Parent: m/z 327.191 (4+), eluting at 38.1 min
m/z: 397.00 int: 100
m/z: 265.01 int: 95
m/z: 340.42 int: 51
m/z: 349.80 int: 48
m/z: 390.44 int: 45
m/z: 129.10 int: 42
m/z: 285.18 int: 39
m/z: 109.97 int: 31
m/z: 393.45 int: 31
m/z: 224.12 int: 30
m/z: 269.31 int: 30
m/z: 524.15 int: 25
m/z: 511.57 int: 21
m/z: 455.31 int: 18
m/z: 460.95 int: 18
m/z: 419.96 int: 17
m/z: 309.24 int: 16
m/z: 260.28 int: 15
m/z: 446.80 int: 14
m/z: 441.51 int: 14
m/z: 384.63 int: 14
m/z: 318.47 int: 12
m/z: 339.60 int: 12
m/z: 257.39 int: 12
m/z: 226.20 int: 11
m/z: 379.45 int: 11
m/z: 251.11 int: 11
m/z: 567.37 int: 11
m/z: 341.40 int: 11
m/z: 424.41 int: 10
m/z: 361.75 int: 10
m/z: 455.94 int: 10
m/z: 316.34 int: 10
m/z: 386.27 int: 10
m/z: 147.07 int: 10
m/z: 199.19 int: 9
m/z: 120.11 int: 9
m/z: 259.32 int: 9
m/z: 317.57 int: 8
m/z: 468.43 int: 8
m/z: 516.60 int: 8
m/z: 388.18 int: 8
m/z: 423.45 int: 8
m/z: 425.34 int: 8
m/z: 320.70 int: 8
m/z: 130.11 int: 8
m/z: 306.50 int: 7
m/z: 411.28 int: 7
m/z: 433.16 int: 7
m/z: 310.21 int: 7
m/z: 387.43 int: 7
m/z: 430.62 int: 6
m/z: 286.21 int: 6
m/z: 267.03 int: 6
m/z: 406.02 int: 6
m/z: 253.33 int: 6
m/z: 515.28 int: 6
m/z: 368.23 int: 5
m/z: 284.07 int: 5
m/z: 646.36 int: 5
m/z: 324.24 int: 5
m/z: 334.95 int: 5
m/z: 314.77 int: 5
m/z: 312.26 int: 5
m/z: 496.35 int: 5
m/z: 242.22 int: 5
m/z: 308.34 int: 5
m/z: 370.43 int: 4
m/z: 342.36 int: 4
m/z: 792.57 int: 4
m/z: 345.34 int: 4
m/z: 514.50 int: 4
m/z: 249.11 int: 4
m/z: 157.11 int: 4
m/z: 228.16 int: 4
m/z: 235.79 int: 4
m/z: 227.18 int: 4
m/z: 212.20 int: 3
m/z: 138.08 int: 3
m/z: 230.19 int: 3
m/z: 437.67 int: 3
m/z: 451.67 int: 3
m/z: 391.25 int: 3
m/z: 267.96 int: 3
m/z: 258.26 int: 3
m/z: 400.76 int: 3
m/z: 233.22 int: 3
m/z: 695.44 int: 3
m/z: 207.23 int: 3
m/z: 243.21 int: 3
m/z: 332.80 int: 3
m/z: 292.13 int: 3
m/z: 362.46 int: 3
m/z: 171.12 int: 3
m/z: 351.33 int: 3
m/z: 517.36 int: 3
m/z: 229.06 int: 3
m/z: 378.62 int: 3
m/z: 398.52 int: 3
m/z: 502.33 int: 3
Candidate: HFTKPQVAHIK (very high)
Calculated mass: 1304.7353 Da; Explained intensity: 48%; Bond coverage: 10 of 10; Residues whose order the peaks leave open: none
Identified fragments: [(109.97, "H immonium"), (120.11, "F immonium"), (129.10, "y1-H2O"), (147.07, "y1"), (260.28, "y2"), (265.01, "y7(3+)"), (285.18, "b2"), (349.80, "b9(3+)"), (386.27, "b3"), (390.44, "y10(3+)"), (397.00, "y7(2+)"), (419.96, "b7(2+)"), (455.31, "b8(2+)"), (460.95, "y8(2+)"), (468.43, "y4"), (511.57, "y9(2+)"), (524.15, "b9(2+)"), (567.37, "y5"), (695.44, "y6"), (792.57, "y7")]

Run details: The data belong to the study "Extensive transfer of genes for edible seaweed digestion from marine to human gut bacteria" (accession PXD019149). In terms of species, the sample is from Bacteroides thetaiotaomicron. Experimental condition: strain: 3731. For digestion, trypsin was used. Acquisition: CID on LTQ Orbitrap Classic. Fragments were measured at unit resolution, so match them within 0.5 m/z.